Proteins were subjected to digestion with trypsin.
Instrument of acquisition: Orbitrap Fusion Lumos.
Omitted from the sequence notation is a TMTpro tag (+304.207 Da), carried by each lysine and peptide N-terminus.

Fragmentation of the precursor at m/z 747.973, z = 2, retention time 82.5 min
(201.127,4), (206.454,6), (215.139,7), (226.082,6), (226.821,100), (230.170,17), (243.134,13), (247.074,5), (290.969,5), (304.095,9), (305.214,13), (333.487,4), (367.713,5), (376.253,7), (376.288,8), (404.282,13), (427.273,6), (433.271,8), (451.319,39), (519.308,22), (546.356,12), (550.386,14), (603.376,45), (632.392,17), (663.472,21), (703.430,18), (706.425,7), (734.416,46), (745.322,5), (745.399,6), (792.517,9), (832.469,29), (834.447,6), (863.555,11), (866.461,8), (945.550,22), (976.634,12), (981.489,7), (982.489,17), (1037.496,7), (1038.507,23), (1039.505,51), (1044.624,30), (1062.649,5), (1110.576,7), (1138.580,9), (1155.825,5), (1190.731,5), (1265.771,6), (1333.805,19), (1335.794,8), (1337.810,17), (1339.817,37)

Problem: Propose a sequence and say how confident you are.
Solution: {"VDLAQ[+0.9840]LVK": "99%"}

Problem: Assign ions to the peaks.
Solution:
| m/z | ion |
|---|---|
| 451.319 | y(1) +K |
| 550.386 | y(2) +V |
| 663.472 | y(3) +L |
| 792.517 | y(4) +Q[+0.9840] |
| 863.555 | y(5) +A |
| 976.634 | y(6) +L |
| 404.282 | b(1) +V |
| 519.308 | b(2) +D |
| 632.392 | b(3) +L |
| 703.430 | b(4) +A |
| 832.469 | b(5) +Q[+0.9840] |
| 945.550 | b(6) +L |
| 1044.624 | b(7) +V |
| 376.288 | a(1) |
| 305.214 | cleaved tag |

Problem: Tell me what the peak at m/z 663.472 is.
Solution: The signal at m/z 663.472 is annotated y(3): the last 3 residues (LVK), charge 1+.

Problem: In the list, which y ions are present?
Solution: y1, y2, y3, y4, y5 and y6.

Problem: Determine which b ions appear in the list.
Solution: b1, b2, b3, b4, b5, b6 and b7.